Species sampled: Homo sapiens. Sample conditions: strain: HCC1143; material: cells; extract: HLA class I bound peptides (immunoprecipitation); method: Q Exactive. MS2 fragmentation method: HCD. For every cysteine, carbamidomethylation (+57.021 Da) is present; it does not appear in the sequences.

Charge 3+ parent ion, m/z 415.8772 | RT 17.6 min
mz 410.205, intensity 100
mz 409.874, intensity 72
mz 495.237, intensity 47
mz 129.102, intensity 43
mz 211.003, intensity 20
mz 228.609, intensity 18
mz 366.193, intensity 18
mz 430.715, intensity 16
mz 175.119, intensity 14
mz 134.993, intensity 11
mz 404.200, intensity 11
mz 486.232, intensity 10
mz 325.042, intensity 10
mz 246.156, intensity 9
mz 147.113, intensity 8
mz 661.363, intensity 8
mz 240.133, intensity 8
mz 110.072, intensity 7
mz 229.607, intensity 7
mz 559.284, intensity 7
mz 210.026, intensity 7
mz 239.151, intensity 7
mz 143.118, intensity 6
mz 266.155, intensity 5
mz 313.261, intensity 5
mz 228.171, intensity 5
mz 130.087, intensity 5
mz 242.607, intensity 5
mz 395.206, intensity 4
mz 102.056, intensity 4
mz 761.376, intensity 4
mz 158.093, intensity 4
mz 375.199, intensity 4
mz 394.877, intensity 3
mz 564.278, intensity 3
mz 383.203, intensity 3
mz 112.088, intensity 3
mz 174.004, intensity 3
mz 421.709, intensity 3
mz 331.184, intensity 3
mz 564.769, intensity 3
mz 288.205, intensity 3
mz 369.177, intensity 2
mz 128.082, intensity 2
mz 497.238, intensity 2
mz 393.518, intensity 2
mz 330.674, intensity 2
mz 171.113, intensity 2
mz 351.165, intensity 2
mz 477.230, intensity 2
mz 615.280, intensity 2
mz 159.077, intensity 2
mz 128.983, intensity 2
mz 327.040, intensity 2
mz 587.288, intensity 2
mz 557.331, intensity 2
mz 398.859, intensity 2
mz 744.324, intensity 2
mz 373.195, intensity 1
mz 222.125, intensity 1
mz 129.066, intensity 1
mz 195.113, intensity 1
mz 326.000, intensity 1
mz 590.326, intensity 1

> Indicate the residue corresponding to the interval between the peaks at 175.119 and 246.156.
A difference of 71.037 is observed; it matches alanine (A), residue mass 71.037.

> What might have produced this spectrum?
QKEEAEREAR
Confidence: 99%
Other contenders: none in contention

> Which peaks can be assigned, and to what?
immonium E at 102.056, immonium R-NH3 at 112.088, y1-NH3 at 158.093, y1 at 175.119, b2-H2O at 239.151, b2-NH3 at 240.133, y2 at 246.156, y4++ at 266.155, y5++ at 330.674, y6++ at 366.193, b3-NH3 at 369.177, y3 at 375.199, precursor-H2O+++ at 409.874, precursor-NH3+++ at 410.205, y7-H2O++ at 421.709, y7++ at 430.715, y8-H2O++ at 486.232, y8++ at 495.237, b4-H2O at 497.238, y9++ at 559.284

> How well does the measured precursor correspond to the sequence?
We calculate m/z 415.8776, so the error is -0.9 ppm.

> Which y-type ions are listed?
y1, y2, y3, y4, y5, y6, y7, y8 and y9.

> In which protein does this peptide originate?
Plectin (PLEC, Q15149), residues 1802 to 1811.